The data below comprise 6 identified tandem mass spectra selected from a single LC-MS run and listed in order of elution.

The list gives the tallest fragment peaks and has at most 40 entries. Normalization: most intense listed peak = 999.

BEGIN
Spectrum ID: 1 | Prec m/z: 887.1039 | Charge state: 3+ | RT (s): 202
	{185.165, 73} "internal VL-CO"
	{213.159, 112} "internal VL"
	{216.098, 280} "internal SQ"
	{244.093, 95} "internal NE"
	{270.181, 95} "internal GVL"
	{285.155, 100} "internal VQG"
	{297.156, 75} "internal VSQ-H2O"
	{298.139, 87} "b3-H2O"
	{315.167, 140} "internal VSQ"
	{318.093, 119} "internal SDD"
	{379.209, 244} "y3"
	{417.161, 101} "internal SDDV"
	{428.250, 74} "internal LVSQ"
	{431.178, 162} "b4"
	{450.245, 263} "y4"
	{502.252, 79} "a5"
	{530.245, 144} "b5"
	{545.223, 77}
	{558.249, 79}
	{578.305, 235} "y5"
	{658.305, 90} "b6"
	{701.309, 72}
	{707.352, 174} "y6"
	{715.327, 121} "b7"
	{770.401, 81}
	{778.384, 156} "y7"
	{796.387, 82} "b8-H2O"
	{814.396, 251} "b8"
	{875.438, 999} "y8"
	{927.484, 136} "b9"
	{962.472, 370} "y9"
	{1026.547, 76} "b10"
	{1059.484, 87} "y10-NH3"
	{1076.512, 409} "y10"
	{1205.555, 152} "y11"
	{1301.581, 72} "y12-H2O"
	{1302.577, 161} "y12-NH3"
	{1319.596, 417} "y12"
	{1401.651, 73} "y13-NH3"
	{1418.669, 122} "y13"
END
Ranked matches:
  LSDDVQGVLVSQVNENSPAEQAGFR | near certain
Modifications: none
Calculated monoisotopic mass: 2658.2885 Da
Precursor mass error: +0.5 ppm
Observed mass: 2658.290 Da

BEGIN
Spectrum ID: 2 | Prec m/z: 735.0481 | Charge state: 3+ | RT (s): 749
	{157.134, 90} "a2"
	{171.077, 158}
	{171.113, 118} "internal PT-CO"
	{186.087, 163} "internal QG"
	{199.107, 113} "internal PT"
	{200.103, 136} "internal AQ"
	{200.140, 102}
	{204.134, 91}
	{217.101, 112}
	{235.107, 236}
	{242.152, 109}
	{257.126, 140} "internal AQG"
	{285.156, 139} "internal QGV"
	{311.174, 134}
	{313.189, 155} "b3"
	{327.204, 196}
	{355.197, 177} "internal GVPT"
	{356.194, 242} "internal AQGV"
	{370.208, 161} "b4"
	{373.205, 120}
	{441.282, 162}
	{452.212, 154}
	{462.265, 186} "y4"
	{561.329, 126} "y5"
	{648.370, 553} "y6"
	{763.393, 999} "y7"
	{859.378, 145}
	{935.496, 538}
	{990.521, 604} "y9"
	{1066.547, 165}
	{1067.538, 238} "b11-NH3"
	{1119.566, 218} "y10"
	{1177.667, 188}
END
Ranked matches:
  IAQGVPTGVNFENIDSVSLSR | very likely
Modifications: none
Calculated monoisotopic mass: 2202.1281 Da
Precursor mass error: -2.5 ppm
Protein match: Recombination protein RecR (recR, P56214)
Observed mass: 2202.122 Da

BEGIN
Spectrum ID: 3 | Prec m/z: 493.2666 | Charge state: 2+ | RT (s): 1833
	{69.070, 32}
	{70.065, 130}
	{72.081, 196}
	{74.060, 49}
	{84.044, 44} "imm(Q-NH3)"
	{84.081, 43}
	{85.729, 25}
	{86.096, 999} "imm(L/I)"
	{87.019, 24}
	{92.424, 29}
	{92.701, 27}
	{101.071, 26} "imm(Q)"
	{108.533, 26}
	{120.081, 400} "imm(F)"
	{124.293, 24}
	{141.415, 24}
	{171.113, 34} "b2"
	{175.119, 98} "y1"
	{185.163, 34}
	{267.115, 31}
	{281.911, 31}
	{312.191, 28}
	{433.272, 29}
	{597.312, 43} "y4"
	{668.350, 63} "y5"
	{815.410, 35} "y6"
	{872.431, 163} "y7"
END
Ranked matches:
  IGFAQFFR | near certain
Modifications: none
Calculated monoisotopic mass: 984.5181 Da
Precursor mass error: +0.5 ppm
Observed mass: 984.519 Da

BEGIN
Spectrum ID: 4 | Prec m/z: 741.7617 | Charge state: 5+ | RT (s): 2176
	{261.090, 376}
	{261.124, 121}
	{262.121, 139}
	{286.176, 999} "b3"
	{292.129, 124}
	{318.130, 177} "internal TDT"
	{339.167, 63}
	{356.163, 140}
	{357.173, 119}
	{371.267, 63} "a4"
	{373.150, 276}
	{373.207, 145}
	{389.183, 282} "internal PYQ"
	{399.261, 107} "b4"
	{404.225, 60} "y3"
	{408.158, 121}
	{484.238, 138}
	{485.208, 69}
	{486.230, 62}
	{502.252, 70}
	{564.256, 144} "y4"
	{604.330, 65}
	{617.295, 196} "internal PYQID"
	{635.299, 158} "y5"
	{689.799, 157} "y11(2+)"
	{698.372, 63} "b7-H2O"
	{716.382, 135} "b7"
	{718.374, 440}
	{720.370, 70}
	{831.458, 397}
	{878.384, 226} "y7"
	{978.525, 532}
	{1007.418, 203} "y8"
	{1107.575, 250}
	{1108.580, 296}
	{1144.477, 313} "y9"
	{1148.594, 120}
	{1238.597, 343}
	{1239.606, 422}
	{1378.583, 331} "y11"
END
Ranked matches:
  TLALTDTPYQIDIHAGGADLLFPHHENEAC[Carbamidomethyl]QTR | very likely
Modifications: carbamidomethylation on C30
Calculated monoisotopic mass: 3703.7689 Da
Precursor mass error: +0.9 ppm
Observed mass: 3703.772 Da

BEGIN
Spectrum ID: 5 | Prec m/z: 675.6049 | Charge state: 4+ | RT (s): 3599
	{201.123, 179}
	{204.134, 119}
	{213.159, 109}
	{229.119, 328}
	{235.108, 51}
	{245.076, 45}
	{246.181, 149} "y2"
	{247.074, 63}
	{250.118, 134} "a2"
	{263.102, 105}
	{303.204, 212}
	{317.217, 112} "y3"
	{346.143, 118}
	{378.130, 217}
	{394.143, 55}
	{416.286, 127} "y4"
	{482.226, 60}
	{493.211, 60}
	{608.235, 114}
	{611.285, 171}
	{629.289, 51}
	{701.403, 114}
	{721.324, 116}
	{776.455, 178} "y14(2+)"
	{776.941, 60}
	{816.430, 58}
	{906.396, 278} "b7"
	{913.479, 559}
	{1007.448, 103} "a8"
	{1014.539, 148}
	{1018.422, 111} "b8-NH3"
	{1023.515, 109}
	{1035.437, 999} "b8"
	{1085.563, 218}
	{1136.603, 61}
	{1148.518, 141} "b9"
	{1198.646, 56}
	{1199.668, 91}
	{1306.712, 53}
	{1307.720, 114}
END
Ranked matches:
  NYERDLDEIPAEVRENLNIVAVK | very likely
Modifications: none
Calculated monoisotopic mass: 2698.3926 Da
Precursor mass error: -0.8 ppm
Protein match: Lon protease (lon, P55995)
Observed mass: 2698.390 Da

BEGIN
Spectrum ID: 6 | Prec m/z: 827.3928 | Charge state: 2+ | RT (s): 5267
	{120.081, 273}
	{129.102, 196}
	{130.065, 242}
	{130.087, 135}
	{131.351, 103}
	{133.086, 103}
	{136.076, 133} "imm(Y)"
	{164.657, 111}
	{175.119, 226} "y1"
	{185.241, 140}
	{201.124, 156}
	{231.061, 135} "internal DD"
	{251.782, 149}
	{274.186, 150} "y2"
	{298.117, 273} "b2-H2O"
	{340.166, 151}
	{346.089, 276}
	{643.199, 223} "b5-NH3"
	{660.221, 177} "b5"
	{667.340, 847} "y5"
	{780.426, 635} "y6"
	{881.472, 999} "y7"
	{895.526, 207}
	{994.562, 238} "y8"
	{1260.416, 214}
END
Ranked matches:
  EWNDDLTITEYVR | near certain
Modifications: none
Calculated monoisotopic mass: 1652.7682 Da
Precursor mass error: +1.7 ppm
Protein match: Elongation factor Ts (tsf, A0A438ZK45)
Observed mass: 1652.771 Da

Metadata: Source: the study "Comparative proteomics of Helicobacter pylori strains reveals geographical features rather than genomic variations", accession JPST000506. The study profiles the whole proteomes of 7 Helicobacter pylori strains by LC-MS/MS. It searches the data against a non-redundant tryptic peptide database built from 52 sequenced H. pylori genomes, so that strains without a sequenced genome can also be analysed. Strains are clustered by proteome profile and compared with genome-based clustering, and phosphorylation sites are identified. Experimental condition: organism: Helicobacter pylori. Protease: trypsin.